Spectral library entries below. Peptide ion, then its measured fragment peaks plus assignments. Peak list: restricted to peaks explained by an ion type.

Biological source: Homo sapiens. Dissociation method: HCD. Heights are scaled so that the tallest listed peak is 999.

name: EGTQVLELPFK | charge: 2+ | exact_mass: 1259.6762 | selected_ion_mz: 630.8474
m/z (Th)|norm. int.|ion
129.102|60|y1-H2O
130.086|53|y1-NH3
147.113|136|y1
169.061|99|b2-H2O
187.072|63|b2
212.103|66|internal TQ-H2O
213.160|40|internal VL
217.134|127|internal PF-CO
230.114|118|internal TQ
243.134|107|internal LE
245.129|130|internal PF
269.125|237|internal GTQ-H2O
270.109|110|b3-H2O
287.135|139|internal GTQ
294.182|157|y2
342.203|70|internal VLE
373.224|43|y3-H2O
391.234|999|y3
398.167|194|b4-H2O
416.178|34|b4
478.284|42|y8-H2O 2+
497.236|92|b5-H2O
504.318|270|y4
615.351|41|y5-H2O
633.361|135|y5
746.445|337|y6
845.514|193|y7
956.547|50|y8-NH3
//
Probability correct: 99%